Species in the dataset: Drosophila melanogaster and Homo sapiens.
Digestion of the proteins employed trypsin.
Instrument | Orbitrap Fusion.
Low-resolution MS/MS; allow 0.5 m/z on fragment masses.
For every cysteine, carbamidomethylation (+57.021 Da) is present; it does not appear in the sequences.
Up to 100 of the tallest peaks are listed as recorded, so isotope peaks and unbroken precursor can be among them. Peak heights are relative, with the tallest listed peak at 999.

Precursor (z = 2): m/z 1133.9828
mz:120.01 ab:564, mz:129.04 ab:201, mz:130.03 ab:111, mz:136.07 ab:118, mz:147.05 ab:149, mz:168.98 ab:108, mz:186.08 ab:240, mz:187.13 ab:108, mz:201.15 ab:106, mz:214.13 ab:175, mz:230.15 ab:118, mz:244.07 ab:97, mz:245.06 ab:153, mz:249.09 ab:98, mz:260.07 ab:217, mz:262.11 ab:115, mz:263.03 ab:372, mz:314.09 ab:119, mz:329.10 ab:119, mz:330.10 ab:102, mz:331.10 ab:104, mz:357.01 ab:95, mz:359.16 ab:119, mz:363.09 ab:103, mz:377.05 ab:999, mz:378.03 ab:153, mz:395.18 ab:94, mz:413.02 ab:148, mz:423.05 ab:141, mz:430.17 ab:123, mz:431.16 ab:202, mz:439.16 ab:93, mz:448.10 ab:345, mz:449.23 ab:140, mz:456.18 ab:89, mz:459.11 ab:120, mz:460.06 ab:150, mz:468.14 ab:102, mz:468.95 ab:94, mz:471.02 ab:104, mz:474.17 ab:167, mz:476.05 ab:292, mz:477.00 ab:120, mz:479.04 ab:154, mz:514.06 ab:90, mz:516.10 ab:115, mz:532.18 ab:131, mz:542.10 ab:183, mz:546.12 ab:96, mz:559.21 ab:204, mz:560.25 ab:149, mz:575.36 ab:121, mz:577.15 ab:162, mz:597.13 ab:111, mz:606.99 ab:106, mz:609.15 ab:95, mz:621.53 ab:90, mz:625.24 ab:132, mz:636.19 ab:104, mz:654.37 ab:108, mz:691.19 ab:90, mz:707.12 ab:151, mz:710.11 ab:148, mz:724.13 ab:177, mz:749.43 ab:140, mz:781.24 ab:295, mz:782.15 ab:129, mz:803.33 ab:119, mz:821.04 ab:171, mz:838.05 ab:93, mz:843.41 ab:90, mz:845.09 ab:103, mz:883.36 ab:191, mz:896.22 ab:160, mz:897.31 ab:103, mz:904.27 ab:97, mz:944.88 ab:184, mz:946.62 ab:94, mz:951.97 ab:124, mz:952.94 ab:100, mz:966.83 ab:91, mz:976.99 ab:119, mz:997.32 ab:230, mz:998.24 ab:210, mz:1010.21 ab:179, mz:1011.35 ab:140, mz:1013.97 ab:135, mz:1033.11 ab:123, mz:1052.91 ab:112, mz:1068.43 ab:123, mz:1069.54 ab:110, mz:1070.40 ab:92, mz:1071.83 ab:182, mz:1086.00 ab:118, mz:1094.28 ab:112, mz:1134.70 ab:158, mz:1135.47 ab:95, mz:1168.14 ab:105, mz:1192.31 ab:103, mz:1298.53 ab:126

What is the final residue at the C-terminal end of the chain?
Lysine, K.

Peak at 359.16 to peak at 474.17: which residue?
The difference is 115.01, which corresponds to aspartate (D), residue mass 115.03.

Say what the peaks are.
[(147.05, "y1 +K"), (260.07, "y2 +L"), (359.16, "y3 +V"), (474.17, "y4 +D"), (781.24, "y6 +CF"), (997.32, "y8 +TD"), (1068.43, "y9 +A"), (1298.53, "y11 +DD"), (263.03, "b2 +FD"), (377.05, "b3 +N"), (476.05, "b4 +V"), (577.15, "b5 +T"), (724.13, "b6 +F"), (456.18, "y4-H2O"), (245.06, "b2-H2O"), (459.11, "b4-NH3"), (559.21, "b5-H2O"), (707.12, "b6-NH3"), (448.10, "a4"), (896.22, "y7 or y15++"), (378.03, "b3 iso1"), (477.00, "b4 iso1"), (782.15, "y6 iso1")]

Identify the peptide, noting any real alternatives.
FDNVTFNMDDATDCFDVLK 99%

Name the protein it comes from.
Protein diaphanous (dia, P48608, Drosophila melanogaster), residues 362 to 380; the same sequence is also encoded elsewhere (other genes: 1).

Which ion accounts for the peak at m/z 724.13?
Identity of m/z 724.13: b6 - the first 6 residues (FDNVTF), charge 1+.

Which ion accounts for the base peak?
The ion b3 accounts for m/z 377.05: the first 3 residues (FDN), charge 1+.

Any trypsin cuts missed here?
No missed sites.